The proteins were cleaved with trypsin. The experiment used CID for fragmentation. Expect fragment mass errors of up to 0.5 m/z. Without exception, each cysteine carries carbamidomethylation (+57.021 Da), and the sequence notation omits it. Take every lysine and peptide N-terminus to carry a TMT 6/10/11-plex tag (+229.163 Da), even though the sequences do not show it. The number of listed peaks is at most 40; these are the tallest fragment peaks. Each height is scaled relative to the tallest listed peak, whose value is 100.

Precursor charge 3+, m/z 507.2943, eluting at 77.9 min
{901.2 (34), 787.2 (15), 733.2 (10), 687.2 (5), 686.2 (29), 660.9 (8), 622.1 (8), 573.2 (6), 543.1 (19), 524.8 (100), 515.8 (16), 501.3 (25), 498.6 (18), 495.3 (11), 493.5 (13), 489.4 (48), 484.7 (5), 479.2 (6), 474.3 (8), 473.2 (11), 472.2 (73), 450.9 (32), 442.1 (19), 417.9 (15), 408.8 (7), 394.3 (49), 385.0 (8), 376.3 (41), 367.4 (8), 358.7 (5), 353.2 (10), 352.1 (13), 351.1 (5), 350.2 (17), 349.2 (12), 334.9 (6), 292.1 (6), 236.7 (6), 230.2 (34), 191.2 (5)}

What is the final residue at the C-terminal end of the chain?
Arginine, R.

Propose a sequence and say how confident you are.
ELTITW[Trp->Kynurenin]APLSR (prob. 0.90)

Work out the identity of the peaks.
y6^2+ 367.4, b5^2+ 394.3, y7-18^2+ 408.8, y7^2+ 417.9, y4 or b2 472.2, b6^2+ 489.4, precursor-18^3+ 501.3, b7-18^2+ or y9-18^2+ 515.8, y9^2+ or b7^2+ 524.8, y5 543.1, b4 686.2, b4 13C 687.2, y6 733.2, b5 787.2

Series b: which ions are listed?
b4, b5 and b6.

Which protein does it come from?
Contactin-1 (Cntn1, P12960), residues 724 to 734.